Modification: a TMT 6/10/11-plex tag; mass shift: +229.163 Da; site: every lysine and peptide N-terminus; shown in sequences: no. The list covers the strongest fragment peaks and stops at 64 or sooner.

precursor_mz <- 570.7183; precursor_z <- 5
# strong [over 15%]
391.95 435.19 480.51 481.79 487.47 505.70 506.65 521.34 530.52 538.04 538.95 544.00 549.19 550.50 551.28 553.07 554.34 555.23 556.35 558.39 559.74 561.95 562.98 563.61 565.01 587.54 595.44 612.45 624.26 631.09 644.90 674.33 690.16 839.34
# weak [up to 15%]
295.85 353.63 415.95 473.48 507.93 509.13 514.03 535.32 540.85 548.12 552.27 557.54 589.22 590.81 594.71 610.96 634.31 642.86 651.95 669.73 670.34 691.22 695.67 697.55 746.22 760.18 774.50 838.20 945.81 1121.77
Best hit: REGKEDEASTDVDEKPK (prob. 98%)
Modified residues: only the fixed ones; Theoretical neutral mass: 2848.5590 Da; Precursor error: -1.3 ppm; Share of listed intensity explained: 33%; Backbone bonds with an ion: 6 of 16; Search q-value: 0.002; Protein's organism: Mus musculus; Residues whose order the peaks leave open: R1-E7, A8-S9, T10-V12, P16-K17
Peaks accounted for: 559.74 = b11^3+ or y11^3+, 631.09 = b13^3+, 480.51 = y4^2+, 674.33 = b14^3+, 839.34 = y11^2+ or b11^2+, 587.54 = b6^2+ or y6^2+, 538.04 = y5^2+, 555.23 = b3-17, 695.67 = y8^2+, 473.48 = y2, 415.95 = y3^2+, 774.50 = y10^2+, 651.95 = b7^2+

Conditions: The specimen is from Mus musculus. Protease: trypsin. Run on Orbitrap Fusion Lumos, fragmented with CID. Low-resolution MS/MS; allow 0.5 m/z on fragment masses.